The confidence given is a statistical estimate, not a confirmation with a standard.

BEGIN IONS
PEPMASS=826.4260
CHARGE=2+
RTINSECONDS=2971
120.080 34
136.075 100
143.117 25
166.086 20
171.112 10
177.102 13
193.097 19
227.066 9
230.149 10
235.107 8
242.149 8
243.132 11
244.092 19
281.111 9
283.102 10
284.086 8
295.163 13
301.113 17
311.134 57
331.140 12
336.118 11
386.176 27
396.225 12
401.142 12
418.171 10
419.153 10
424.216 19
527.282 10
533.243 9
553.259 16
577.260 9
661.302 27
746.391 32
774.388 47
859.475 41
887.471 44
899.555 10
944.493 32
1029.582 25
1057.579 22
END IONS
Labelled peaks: imm F (120.080) | imm Y (136.075) | internal IG-CO (143.117) | internal IG (171.112) | internal QL (242.149) | internal QD (244.092) | y2 (295.163) | internal QDG (301.113) | internal DGY (336.118) | b3 (386.176) | b4 (533.243) | y5-H2O (577.260) | b5 (661.302) | a6 (746.391) | b6 (774.388) | a7 (859.475) | b7 (887.471) | b8 (944.493) | a9 (1029.582) | b9 (1057.579)
Proposed sequence: RNDFQLIGIQDGYL
Assignment confidence: 0.99
Runners-up: none
Modifications: none
Mass error: +0.5 ppm
Explained intensity: 66%
Bonds covered: 8 of 13
Observed mass: 1650.837 Da

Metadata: Cleaved with trypsin. Ion dissociation was performed by HCD.